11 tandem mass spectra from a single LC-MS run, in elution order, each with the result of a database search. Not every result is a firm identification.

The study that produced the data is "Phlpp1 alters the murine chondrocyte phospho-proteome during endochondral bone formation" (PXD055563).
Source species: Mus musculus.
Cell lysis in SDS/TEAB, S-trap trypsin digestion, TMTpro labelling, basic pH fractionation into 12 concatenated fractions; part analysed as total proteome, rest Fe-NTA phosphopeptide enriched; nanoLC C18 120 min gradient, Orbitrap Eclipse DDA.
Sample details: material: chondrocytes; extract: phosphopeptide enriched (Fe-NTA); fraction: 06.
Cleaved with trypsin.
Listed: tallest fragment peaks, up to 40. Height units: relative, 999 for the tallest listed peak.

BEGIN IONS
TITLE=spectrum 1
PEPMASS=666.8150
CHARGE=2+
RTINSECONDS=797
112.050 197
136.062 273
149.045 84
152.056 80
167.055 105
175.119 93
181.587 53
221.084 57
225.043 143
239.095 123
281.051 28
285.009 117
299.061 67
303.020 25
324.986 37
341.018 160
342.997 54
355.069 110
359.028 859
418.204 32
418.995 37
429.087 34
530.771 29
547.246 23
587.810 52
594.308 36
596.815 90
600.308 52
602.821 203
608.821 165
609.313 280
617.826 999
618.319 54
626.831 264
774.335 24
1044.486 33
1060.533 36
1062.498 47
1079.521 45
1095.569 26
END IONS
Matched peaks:
y1+: 175.119
y3+: 418.204
y4+: 547.246
y7-H3PO4+: 774.335
b7-H3PO4+: 1060.533
b7-H3PO4++: 530.771
precursor-H3PO4++: 617.826
Candidate: (tmtpro)-RASS(ph)ENER
Confidence in the match: 0.70
Alternative assignments: (tmtpro)-RAS(ph)SENER (prob. 0.30)
Localization is not certain.
Source protein: UV radiation resistance-associated protein (Uvrag, Q8K245)

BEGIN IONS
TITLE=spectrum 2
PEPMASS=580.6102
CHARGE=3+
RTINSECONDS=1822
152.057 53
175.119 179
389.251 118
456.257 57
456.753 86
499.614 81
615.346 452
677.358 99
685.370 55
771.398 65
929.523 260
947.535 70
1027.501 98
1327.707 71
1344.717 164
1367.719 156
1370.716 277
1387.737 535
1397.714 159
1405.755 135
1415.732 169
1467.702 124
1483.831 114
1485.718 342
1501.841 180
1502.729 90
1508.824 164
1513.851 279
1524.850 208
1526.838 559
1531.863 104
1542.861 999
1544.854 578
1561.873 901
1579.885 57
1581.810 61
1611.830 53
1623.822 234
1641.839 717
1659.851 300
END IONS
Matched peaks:
y1+: 175.119
y3+: 389.251
y5+: 615.346
y7-H3PO4+: 771.398
b6-H3PO4+: 1027.501
b10-H3PO4+: 1467.702
Candidate: (tmtpro)-RS(ph)SRSS(ph)PELTR
Confidence in the match: 0.40
Alternative assignments: (tmtpro)-RSS(ph)RSS(ph)PELTR (prob. 0.35); (tmtpro)-RS(ph)SRS(ph)SPELTR (prob. 0.05)
Localization is not certain.

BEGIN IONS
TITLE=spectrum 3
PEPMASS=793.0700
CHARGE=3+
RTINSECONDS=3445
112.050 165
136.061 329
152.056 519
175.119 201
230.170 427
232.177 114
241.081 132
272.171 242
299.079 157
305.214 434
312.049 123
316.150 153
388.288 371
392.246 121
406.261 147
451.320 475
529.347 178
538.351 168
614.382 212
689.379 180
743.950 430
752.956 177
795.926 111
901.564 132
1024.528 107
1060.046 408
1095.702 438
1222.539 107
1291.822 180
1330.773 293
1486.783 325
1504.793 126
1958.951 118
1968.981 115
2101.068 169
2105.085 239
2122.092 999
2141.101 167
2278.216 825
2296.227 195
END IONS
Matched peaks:
y1+: 451.320
y2+: 538.351
y4++: 529.347
y9++: 795.926
b1+: 392.246
y8-NH3+: 1486.783
b4-H3PO4+: 689.379
b9-H3PO4+: 1222.539
intact tag: 305.214
Candidate: (tmtpro)-SLS(ph)DSESDDSK(tmtpro)SK(tmtpro)
Confidence in the match: 0.85
Alternative assignments: none close
Monoisotopic mass: 2376.1879 Da
Source protein: Chromobox protein homolog 3 (Cbx3, P23198)

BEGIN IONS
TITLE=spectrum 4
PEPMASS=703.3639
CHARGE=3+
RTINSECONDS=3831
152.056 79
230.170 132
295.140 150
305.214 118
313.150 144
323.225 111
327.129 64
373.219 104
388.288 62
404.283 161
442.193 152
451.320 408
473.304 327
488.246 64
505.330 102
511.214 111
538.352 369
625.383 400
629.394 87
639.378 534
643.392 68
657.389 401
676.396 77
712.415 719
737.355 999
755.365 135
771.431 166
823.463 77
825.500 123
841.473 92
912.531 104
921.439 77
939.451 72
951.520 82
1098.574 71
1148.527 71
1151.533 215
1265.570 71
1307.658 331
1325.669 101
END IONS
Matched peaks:
y1+: 451.320
y2+: 538.352
y3+: 625.383
y4+: 712.415
y5+: 825.500
y6+: 912.531
b1+: 404.283
b4+: 755.365
b6+: 939.451
b2-H3PO4+: 473.304
b4-H3PO4+: 657.389
b4-H2O+: 737.355
b6-H3PO4+: 841.473
b6-H2O+: 921.439
b8-H3PO4+: 1098.574
b9-H2O+: 1265.570
int. PSQ-H2O: 295.140
int. PSQ: 313.150
int. PSQE: 442.193
intact tag: 305.214
Candidate: (tmtpro)-VS(ph)PSPSQESLSSSK(tmtpro)
Confidence in the match: 0.98
Alternative assignments: none close
Monoisotopic mass: 2107.0695 Da
Source protein: WD repeat-containing protein 44 (Wdr44, Q6NVE8)

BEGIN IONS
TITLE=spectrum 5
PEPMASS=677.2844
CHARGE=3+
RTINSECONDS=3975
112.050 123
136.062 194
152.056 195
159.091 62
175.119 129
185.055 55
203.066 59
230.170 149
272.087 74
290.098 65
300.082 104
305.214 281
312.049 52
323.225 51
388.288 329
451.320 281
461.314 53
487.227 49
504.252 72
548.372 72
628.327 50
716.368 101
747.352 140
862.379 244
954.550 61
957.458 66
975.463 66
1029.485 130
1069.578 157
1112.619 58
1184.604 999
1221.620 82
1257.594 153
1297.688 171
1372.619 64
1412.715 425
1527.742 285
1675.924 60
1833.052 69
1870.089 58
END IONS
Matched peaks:
b1+: 461.314
b6+: 954.550
b7+: 1069.578
b8+: 1184.604
b9+: 1297.688
b10+: 1412.715
b11+: 1527.742
y2-H3PO4+: 203.066
y3-H3PO4+: 290.098
intact tag: 305.214
Candidate: (tmtpro)-RPPPAMDDLDDDSDS(ph)
Confidence in the match: 0.50
Alternative assignments: (tmtpro)-RPPPAMDDLDDDS(ph)DS (prob. 0.50)
Localization is not certain.
Source protein: Prostaglandin E synthase 3 like (Ptges3l, A2A4P5)

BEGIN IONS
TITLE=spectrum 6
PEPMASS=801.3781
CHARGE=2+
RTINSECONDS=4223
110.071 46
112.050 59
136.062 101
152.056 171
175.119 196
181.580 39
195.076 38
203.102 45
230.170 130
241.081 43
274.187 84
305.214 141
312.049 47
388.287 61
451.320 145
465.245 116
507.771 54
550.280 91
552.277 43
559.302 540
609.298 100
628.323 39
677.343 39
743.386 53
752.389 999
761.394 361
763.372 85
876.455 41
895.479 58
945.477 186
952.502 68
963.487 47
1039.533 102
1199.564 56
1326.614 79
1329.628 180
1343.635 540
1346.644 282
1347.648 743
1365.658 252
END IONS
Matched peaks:
y1+: 175.119
y2+: 274.187
y5+: 559.302
b1+: 465.245
b2+: 552.277
b3+: 609.298
b5+: 763.372
b6+: 876.455
y6-H3PO4+: 628.323
y9-H3PO4+: 895.479
y10-H3PO4+: 952.502
y11-H3PO4+: 1039.533
b7-H3PO4+: 945.477
precursor-H3PO4++: 752.389
intact tag: 305.214
Candidate: (tmtpro)-C(cam)SGPGLS(ph)PGMVR
Confidence in the match: 0.99
Alternative assignments: none close
Monoisotopic mass: 1600.7427 Da
Source protein: Filamin-A (Flna, Q8BTM8)

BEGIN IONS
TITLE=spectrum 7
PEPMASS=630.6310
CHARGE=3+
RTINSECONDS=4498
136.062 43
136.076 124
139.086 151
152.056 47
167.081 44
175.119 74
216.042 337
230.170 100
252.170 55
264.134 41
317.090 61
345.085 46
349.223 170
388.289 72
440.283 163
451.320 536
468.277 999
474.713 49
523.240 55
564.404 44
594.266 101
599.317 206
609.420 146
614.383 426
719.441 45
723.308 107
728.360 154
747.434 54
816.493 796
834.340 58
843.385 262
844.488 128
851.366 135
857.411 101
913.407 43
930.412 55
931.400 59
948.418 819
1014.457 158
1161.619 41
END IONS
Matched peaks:
y1+: 175.119
y5+: 594.266
y6+: 723.308
y7+: 851.366
y8+: 948.418
y8++: 474.713
y9++: 523.240
b1+: 468.277
y7-NH3+: 834.340
y8-H2O+: 930.412
y8-NH3+: 931.400
b4-H3PO4+: 747.434
b5-H3PO4+: 844.488
a1+: 440.283
imm Y: 136.076
Candidate: (tmtpro)-YPLS(ph)PPQENMSSR
Confidence in the match: 0.99
Alternative assignments: none close
Monoisotopic mass: 1888.8715 Da
Source protein: Methylcytosine dioxygenase TET2 (Tet2, Q4JK59)

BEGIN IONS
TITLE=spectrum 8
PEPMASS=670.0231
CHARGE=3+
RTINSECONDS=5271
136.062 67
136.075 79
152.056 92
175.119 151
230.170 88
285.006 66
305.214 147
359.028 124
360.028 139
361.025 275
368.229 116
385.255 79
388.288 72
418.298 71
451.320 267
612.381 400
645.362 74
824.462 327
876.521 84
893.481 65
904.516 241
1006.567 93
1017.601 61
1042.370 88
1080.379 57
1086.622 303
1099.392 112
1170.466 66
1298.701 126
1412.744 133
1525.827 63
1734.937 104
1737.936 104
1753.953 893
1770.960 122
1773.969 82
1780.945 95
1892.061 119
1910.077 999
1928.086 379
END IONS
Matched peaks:
y1+: 175.119
y3+: 385.255
y5+: 612.381
y7+: 824.462
b5+: 904.516
b6+: 1017.601
y3-NH3+: 368.229
y8-H3PO4+: 893.481
y9-H3PO4+: 1006.567
b3-NH3+: 645.362
b7-H3PO4+: 1086.622
b9-H3PO4+: 1298.701
b10-H3PO4+: 1412.744
b11-H3PO4+: 1525.827
a5+: 876.521
intact tag: 305.214
Candidate: (tmtpro)-RSNLELS(ph)PDNLPLR
Confidence in the match: 0.99
Alternative assignments: none close
Monoisotopic mass: 2007.0475 Da
Source protein: Lysine-specific histone demethylase 1B (Kdm1b, Q8CIG3)

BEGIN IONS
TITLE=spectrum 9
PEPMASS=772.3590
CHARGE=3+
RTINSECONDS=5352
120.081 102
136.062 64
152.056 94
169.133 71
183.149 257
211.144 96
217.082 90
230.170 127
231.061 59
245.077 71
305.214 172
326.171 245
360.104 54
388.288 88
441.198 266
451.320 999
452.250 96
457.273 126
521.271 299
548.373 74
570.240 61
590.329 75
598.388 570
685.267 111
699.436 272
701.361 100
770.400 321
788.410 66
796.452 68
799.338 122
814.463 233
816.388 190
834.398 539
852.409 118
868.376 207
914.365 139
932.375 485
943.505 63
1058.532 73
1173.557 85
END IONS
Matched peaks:
y1+: 451.320
y2+: 598.388
y3+: 699.436
y4+: 814.463
y5+: 943.505
y6+: 1058.532
y7+: 1173.557
b1+: 452.250
b5+: 932.375
y4-H2O+: 796.452
b2-H3PO4+: 521.271
b4-H2O+: 799.338
b5-H3PO4+: 834.398
b5-CH4SO+: 868.376
b5-H2O+: 914.365
int. PL-CO: 183.149
int. PL: 211.144
int. TD: 217.082
int. DD: 231.061
int. DE: 245.077
int. DPL: 326.171
int. DDE: 360.104
int. DPLD: 441.198
int. PLDDE: 570.240
int. PLDDED: 685.267
imm F: 120.081
intact tag: 305.214
Candidate: (tmtpro)-M(ox)S(ph)PTDPLDDEDTFK(tmtpro)
Confidence in the match: 0.99
Alternative assignments: none close
Monoisotopic mass: 2314.0573 Da
Source protein: Double-strand break repair protein MRE11 (Mre11, Q61216)

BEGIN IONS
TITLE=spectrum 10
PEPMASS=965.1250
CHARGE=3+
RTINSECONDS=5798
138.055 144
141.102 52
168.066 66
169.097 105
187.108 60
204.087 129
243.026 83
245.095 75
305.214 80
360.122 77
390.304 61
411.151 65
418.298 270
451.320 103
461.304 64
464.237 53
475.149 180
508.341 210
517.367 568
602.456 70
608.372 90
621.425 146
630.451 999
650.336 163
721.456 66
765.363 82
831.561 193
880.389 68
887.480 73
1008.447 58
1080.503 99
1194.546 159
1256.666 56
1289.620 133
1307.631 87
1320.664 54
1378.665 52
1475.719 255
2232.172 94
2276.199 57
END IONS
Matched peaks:
y2+: 187.108
b1+: 418.298
b2+: 517.367
b3+: 630.451
b9+: 1320.664
y2-H2O+: 169.097
y6-H3PO4+: 650.336
y7-H3PO4+: 765.363
y8-H3PO4+: 880.389
y10-H3PO4+: 1080.503
y11-H3PO4+: 1194.546
y12-H3PO4+: 1307.631
y13-H3PO4+: 1378.665
y14-H3PO4+: 1475.719
b9-CH4SO+: 1256.666
a1+: 390.304
a3+: 602.456
int. PM(ox): 245.095
int. PM(ox)D: 360.122
int. PM(ox)DD: 475.149
intact tag: 305.214
Candidate: (tmtpro)-LVLPM(ox)DDSEPALNSLDDTRHS(ph)PA
Confidence in the match: 0.90
Alternative assignments: (tmtpro)-LVLPM(ox)DDSEPALNSLDDT(ph)RHSPA (prob. 0.05)
Localization is not certain.
Monoisotopic mass: 2892.3537 Da
Source protein: Sodium/hydrogen exchanger 6 (Slc9a6, A1L3P4)

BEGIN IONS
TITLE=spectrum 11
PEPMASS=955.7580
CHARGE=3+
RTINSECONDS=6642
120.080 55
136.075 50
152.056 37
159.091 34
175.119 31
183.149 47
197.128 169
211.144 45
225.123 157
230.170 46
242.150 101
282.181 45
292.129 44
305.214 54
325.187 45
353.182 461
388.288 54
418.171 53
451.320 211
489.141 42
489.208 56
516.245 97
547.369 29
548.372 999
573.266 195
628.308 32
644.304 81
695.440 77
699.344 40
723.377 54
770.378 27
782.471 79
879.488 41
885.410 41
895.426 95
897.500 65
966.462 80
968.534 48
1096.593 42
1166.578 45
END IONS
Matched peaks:
y1+: 451.320
y2+: 548.372
y3+: 695.440
y4+: 782.471
y5+: 897.500
y6+: 968.534
y8+: 1096.593
y5-H2O+: 879.488
b2-H3PO4+: 225.123
b3-H3PO4+: 353.182
b4-H3PO4+: 516.245
b5-H3PO4+: 573.266
b6-H3PO4+: 644.304
int. PL-CO: 183.149
int. PL: 211.144
int. LQ: 242.150
int. PLA: 282.181
int. QY: 292.129
imm F: 120.080
imm Y: 136.075
intact tag: 305.214
Candidate: (ac)-S(ph)LQYGAEET(ph)PLAGSYGAADSFPK(tmtpro)
Confidence in the match: 0.65
Alternative assignments: (ac)-S(ph)LQYGAEETPLAGS(ph)YGAADSFPK(tmtpro) (prob. 0.20); (ac)-S(ph)LQYGAEETPLAGSY(ph)GAADSFPK(tmtpro) (prob. 0.10)
Localization is not certain.
Source protein: Ras-related GTP-binding protein C (Rragc, Q99K70)